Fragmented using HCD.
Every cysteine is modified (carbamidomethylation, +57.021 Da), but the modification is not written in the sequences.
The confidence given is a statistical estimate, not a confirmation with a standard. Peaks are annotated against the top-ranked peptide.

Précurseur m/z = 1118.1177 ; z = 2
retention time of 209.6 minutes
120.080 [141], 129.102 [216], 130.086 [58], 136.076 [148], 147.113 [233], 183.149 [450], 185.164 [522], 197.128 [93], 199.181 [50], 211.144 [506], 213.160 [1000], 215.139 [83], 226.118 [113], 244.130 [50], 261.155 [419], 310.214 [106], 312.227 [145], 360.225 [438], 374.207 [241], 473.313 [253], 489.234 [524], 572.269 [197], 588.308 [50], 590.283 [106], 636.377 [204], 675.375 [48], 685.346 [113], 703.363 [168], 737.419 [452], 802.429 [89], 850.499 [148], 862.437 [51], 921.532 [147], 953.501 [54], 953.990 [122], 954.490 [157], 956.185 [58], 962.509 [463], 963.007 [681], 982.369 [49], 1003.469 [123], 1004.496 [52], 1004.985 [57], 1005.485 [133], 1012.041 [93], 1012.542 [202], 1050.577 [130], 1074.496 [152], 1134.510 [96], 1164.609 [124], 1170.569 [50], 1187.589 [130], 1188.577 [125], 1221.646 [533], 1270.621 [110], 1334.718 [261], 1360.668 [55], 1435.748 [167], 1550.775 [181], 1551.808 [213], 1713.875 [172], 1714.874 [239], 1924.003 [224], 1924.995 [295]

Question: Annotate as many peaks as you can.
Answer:
ion	m/z
y1	147.113
y2	261.155
y3	360.225
y4	473.313
y5	636.377
y6	737.419
y7	850.499
y8	921.532
y9	1050.577
y10	1164.609
y11	1221.646
y12	1334.718
y15	1713.875
y17	1924.003
y17^2	962.509
y18^2	1012.041
b2	213.160
b3	312.227
y1-18	129.102
y1-17	130.086
y2-17	244.130
y17-18^2	953.501
y17-17^2	953.990
a2	185.164
internal-PL-28	183.149
internal-VP	197.128
internal-PL	211.144
internal-TL	215.139
internal-IVP	310.214
internal-PLY	374.207
internal-PLYD	489.234
internal-PLYDT	590.283
internal-PLYDTL	703.363
imm. Y	136.076
y17-17^2 13C	954.490
y17^2 13C	963.007
y18^2 13C	1012.542
y15 13C	1714.874
y17 13C	1924.995

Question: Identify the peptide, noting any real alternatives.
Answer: VIVPLYDTLGNEAITYIVNK
Posterior probability: 99%
Runners-up: n/a

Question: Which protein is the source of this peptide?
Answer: Long-chain-fatty-acid--CoA ligase 1 (ACSL1, P33121), residues 173 to 192.

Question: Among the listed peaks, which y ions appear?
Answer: y1, y2, y3, y4, y5, y6, y7, y8, y9, y10, y11, y12, y15, y17 and y18.

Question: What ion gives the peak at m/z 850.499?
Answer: m/z 850.499 is due to y7, that is, the last 7 residues (ITYIVNK), charge 1+.